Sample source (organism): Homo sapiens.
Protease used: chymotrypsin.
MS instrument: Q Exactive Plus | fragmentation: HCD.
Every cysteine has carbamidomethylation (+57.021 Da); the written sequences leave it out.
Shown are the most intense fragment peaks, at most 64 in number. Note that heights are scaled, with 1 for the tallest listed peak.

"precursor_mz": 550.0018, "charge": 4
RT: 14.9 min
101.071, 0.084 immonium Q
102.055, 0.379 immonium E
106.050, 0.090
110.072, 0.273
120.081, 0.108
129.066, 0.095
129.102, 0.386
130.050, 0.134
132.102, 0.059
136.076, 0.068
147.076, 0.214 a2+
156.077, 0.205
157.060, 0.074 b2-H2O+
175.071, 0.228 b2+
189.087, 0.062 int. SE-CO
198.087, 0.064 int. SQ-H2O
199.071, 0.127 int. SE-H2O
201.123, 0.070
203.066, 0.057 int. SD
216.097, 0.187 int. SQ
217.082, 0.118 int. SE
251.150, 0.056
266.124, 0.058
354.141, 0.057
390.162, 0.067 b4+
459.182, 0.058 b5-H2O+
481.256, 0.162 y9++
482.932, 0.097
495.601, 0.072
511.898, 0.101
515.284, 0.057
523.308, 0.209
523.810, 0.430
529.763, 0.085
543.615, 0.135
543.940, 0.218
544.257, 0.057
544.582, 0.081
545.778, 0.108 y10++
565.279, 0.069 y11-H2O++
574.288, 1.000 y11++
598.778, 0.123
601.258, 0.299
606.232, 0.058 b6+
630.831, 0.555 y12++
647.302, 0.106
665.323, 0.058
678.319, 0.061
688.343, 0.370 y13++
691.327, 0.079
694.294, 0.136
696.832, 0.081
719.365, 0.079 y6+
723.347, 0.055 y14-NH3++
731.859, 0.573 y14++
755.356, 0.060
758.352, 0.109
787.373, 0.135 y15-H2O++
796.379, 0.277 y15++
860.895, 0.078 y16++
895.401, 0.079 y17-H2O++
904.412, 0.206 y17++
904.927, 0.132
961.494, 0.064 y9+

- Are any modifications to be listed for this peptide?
  No.

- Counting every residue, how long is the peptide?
  Its length is 21 residues.

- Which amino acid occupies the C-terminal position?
  Alanine, symbol A.

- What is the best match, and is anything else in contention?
  1. SSSQSEESDLGEGGKKRESEA: 0.99

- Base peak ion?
  m/z 574.288 corresponds to y11++, i.e. the last 11 residues (GEGGKKRESEA), charge 2+.

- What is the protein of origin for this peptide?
  DCC-interacting protein 13-alpha (APPL1, Q9UKG1), residues 689 to 709.